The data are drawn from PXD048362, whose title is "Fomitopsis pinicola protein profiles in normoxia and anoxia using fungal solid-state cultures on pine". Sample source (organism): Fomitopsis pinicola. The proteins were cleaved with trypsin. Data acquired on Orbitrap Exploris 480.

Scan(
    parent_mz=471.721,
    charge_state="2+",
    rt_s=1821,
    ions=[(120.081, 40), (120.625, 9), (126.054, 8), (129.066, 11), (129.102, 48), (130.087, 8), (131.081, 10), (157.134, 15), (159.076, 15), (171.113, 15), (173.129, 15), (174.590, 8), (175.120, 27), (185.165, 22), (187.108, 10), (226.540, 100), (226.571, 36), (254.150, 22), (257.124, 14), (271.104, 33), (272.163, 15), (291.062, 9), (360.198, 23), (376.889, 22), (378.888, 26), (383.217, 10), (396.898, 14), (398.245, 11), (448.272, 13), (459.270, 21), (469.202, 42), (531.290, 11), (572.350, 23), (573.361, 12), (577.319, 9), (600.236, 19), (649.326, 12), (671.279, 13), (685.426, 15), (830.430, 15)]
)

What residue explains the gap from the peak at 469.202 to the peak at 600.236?
The match is methionine (M): gap 131.034, residue mass 131.040.

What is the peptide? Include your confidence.
ASLAMPTHD
Probability: 0.99

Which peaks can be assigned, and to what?
mz,ion
131.081,a2
159.076,b2
254.150,b3-H2O
271.104,y2
272.163,b3
469.202,y4
600.236,y5
671.279,y6

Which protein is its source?
methylmalonate-semialdehyde dehydrogenase (CoA acylating) (FOMPIDRAFT_1141209, S8EI46, Fomitopsis schrenkii), residues 541 to 549.

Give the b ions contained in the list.
b2 and b3.